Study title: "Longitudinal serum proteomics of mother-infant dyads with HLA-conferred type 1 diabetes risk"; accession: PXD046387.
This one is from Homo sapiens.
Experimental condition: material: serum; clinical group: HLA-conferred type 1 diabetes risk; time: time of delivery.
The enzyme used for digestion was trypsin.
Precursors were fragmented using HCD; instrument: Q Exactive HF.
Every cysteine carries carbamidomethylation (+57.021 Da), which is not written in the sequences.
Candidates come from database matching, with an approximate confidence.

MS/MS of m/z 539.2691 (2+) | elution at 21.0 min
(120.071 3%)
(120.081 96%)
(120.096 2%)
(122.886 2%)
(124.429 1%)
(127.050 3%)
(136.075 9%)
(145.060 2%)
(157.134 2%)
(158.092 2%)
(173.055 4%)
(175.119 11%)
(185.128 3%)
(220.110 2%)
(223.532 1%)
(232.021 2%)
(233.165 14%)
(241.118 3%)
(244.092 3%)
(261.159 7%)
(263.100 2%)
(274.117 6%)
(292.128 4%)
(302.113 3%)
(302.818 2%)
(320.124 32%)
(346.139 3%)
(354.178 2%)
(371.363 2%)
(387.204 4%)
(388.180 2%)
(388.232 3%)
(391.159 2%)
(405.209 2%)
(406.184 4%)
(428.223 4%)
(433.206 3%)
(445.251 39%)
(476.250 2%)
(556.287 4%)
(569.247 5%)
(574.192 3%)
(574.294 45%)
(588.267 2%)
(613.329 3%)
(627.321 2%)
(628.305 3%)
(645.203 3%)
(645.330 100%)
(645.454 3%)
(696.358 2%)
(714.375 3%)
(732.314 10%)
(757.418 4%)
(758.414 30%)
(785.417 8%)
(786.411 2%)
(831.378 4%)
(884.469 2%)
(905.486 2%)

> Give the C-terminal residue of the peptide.
Arginine, R.

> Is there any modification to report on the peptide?
Modifications to report: none.

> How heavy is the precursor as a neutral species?
1076.524 Da = 2 × (m/z − 1.00728).

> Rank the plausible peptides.
  GDFLAEGGGVR - 99%

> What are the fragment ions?
175.119 is y1 +R, 388.232 is y4 +GGV, 445.251 is y5 +G, 574.294 is y6 +E, 645.330 is y7 +A, 758.414 is y8 +L, 905.486 is y9 +F, 173.055 is b2 +GD, 320.124 is b3 +F, 433.206 is b4 +L, 158.092 is y1-NH3, 428.223 is y5-NH3, 556.287 is y6-H2O, 627.321 is y7-H2O, 628.305 is y7-NH3, 302.113 is b3-H2O, 145.060 is a2, 292.128 is a3, 157.134 is int. LA-CO, 185.128 is int. LA, 233.165 is int. FL-CO, 244.092 is int. EGG, 261.159 is int. FL, 263.100 is int. DF, 120.081 is Imm-F

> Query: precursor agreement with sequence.
Computed m/z 539.2698, giving -1.3 ppm error.

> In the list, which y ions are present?
y1, y4, y5, y6, y7, y8 and y9.

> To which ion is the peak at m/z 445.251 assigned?
The peak at m/z 445.251 is the ion y5, which here means the last 5 residues (GGGVR), charge 1+.

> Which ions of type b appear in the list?
b2, b3 and b4.